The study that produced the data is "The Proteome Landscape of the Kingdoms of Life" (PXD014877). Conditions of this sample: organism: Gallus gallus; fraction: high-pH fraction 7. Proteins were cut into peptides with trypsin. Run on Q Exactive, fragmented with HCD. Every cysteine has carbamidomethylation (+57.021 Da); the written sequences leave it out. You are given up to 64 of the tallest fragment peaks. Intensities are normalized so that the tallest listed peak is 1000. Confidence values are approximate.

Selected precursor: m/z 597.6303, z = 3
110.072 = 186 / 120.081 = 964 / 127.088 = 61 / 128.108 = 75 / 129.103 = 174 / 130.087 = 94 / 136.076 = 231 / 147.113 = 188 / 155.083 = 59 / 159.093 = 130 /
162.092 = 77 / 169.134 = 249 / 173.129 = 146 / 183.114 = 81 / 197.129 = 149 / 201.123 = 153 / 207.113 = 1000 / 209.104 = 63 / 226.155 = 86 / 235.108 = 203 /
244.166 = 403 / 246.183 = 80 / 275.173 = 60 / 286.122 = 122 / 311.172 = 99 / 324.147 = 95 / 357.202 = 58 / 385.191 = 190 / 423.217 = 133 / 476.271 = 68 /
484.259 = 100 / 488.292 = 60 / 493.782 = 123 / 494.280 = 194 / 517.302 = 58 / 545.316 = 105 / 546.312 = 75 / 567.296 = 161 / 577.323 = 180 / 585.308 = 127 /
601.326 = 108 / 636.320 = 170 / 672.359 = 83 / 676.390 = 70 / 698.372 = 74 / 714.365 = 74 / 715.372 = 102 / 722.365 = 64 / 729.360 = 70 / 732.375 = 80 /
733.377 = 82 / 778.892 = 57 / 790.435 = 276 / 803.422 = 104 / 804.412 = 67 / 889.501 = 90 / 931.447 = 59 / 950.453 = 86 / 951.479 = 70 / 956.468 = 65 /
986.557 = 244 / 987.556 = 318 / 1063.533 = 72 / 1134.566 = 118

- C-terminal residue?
  Lysine, written K.

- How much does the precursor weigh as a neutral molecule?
  Subtract 1.00728 from the m/z and multiply the result by 3: 1789.869 Da.

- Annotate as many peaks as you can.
  207.113: a2 | 120.081: imm. F | 244.166: y2 | 136.076: imm. Y | 235.108: b2 | 147.113: y1 | 110.072: imm. H | 129.103: y1-H2O | 636.320: y11++ | 423.217: int VWH | 159.093: imm. W | 1134.566: y10 | 601.326: y5 | 324.147: int WH | 130.087: y1-NH3 | 226.155: y2-H2O | 950.453: y8 | 672.359: y6 | 1063.533: y9 | 729.360: y12++ | 956.468: b8 | 209.104: int HA | 778.892: y13++

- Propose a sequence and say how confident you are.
  SFVWHALDYADELPK [99%]

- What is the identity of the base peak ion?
  For m/z 207.113, the assignment is a2: the first 2 residues (SF), charge 1+, minus CO.